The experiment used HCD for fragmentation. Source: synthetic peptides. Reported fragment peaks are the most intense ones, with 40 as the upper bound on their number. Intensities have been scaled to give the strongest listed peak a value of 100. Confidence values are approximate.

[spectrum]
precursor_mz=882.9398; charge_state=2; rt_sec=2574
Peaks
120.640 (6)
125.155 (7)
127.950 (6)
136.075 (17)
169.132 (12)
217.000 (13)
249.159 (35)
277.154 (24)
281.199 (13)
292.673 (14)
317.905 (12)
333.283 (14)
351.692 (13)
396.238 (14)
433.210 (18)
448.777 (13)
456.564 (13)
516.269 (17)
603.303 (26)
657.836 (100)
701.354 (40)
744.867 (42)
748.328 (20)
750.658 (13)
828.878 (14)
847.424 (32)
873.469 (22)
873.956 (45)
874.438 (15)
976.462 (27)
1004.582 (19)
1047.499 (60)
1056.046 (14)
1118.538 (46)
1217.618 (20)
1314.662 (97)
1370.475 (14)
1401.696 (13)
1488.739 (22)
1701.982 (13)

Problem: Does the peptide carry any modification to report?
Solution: Nope.

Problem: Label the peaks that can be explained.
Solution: y4 at 516.27, y5 +S at 603.30, y7 +ML at 847.42, y8 +E at 976.46, y9 +A at 1047.50, y10 +A at 1118.54, y11 +V at 1217.62, y12 +P at 1314.66, y12^2+ at 657.84, y13 +S at 1401.70, y13^2+ at 701.35, y14 +S at 1488.74, y14^2+ at 744.87, b2 +LY at 277.15, b4-H2O at 433.21, a2 at 249.16, precursor-NH3^2+ at 874.44, imm(Y) at 136.08

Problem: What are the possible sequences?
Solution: LYSSPVAAEMLSGHFR
Estimated confidence: confident